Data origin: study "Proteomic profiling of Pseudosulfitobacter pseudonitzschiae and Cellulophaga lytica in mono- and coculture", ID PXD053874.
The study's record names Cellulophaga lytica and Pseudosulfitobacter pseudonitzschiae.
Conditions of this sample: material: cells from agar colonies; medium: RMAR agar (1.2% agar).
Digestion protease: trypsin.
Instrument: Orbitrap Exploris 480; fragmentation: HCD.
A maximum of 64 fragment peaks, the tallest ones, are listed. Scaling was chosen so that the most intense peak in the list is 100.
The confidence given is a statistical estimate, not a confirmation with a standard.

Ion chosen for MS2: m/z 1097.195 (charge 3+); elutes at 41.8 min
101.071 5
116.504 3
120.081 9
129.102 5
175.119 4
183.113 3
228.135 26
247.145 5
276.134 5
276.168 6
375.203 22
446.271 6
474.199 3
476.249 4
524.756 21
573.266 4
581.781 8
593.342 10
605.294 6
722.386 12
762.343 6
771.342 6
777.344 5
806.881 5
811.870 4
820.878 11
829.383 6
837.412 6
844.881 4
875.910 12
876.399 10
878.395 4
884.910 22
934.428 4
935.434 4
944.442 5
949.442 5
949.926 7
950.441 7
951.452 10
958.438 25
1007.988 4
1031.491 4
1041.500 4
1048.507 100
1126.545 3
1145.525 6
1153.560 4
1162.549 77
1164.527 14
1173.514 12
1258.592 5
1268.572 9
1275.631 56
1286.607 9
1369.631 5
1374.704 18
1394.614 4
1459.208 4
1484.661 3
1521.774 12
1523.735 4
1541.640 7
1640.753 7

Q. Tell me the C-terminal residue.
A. R (arginine).

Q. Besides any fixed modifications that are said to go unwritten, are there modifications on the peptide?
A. Yes, the peptide carries deamidation on N13.

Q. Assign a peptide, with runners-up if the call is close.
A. INFTEGDTKFDTN(deam)GVQFVINPNDEFGLTR (0.98)

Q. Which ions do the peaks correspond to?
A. y9 1048.507 | y10 1162.549 | y11 1275.631 | b2 228.135 | b17++ 958.438 | b16++ 884.910 | b3 375.203 | y9++ 524.756 | y12 1374.704 | y6 722.386 | y13 1521.774 | b16-H2O++ 875.910 | b15++ 820.878 | b16-NH3++ 876.399 | y5 593.342 | y8 951.452 | F immonium 120.081 | b11 1268.572 | y10++ 581.781 | b15 1640.753 | b17-NH3++ 949.926 | y10-NH3 1145.525 | b14++ 771.342 | y4 446.271 | b5 605.294 | y7 837.412 | b14-H2O++ 762.343 | y2 276.168 | b12 1369.631 | internal FV 247.145 | y11-NH3 1258.592 | Q immonium 101.071 | b17-H2O++ 949.442 | b7 777.344 | internal QF 276.134 | b15-H2O++ 811.870 | b10 1153.560 | y8-NH3 isotope 935.434 | b18++ 1007.988 | y10-NH3++ 573.266 | b4 476.249 | y8-NH3 934.428 | b8 878.395 | y1 175.119 | y9-NH3 1031.491 | b13 1484.661

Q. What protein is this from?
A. Electron transfer flavoprotein subunit beta (Celly_1955, F0RD76, Cellulophaga lytica), residues 17 to 45.